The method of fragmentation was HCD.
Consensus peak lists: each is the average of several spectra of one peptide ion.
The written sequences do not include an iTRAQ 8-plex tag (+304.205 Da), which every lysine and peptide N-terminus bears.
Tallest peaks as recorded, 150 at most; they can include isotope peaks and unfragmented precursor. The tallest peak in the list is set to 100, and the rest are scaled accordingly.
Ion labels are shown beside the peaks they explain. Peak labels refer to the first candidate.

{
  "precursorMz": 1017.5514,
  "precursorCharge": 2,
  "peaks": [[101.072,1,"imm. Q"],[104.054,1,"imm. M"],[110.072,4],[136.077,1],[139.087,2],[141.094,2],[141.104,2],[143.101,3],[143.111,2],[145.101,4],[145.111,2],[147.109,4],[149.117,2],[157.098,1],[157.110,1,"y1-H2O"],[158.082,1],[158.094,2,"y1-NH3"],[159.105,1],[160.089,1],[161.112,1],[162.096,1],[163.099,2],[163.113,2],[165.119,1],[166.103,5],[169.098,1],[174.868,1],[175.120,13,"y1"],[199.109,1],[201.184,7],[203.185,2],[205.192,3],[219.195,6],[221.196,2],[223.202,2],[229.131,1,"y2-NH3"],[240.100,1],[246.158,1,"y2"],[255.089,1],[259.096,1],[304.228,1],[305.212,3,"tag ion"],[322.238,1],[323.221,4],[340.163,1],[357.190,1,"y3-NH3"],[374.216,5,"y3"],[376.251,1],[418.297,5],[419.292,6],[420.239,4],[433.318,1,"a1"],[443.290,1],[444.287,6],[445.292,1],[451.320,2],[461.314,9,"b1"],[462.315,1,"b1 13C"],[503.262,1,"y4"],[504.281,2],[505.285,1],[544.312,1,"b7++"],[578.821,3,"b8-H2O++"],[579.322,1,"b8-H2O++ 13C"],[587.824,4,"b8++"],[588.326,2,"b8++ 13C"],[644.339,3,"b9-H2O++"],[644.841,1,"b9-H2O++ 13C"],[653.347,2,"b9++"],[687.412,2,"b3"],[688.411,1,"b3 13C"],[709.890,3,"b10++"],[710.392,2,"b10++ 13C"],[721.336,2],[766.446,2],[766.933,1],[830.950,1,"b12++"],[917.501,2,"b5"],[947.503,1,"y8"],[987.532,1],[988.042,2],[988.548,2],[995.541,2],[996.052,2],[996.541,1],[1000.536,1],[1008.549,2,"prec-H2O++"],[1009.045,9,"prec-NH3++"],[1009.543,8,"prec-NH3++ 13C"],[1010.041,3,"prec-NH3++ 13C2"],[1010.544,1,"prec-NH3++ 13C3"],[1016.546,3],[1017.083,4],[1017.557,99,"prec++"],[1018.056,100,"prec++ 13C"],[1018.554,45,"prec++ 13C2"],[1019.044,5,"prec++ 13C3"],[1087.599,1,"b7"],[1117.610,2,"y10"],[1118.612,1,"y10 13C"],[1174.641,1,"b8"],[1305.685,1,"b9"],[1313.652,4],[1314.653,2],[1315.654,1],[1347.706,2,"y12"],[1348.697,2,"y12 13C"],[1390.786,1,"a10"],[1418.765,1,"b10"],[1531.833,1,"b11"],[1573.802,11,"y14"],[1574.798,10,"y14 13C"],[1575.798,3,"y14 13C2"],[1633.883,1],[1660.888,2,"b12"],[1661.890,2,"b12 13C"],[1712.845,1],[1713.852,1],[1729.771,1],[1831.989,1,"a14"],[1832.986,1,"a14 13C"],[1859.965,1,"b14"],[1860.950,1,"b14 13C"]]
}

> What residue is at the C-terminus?
Arginine [R].

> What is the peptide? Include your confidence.
RPETEAVSMLLEQAR
Assignment confidence: very strong